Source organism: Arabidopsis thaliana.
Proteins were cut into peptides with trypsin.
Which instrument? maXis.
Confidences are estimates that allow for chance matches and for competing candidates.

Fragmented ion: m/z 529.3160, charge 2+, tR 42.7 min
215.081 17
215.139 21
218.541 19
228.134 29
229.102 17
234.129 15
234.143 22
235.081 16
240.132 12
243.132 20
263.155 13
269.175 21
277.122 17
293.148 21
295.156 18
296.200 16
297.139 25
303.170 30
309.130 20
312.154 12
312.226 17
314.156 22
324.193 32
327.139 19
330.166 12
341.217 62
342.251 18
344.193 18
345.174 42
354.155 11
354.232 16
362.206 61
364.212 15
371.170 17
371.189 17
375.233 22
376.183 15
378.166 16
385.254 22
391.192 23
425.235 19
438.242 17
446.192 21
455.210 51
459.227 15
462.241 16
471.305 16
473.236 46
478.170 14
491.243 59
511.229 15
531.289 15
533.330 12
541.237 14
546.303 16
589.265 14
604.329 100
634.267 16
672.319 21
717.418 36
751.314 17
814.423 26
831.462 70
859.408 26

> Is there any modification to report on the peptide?
No modification to report.

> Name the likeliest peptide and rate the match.
LLNLLEQSK, probability 0.99

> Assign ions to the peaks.
234.14 is y2 | 362.21 is y3 | 491.24 is y4 | 604.33 is y5 | 717.42 is y6 | 831.46 is y7 | 341.22 is b3 | 344.19 is y3-H2O | 345.17 is y3-NH3 | 473.24 is y4-H2O | 814.42 is y7-NH3 | 324.19 is b3-NH3 | 371.19 is int LEQ

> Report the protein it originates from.
Conserved oligomeric Golgi complex subunit 7 (COG7, Q9FGN0), residues 626 to 634 (other genes whose proteins hold it: 1).

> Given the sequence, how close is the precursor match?
The calculated m/z is 529.3162, so the error is -0.4 ppm.

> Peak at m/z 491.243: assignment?
m/z 491.243: y4, the last 4 residues (EQSK), charge 1+.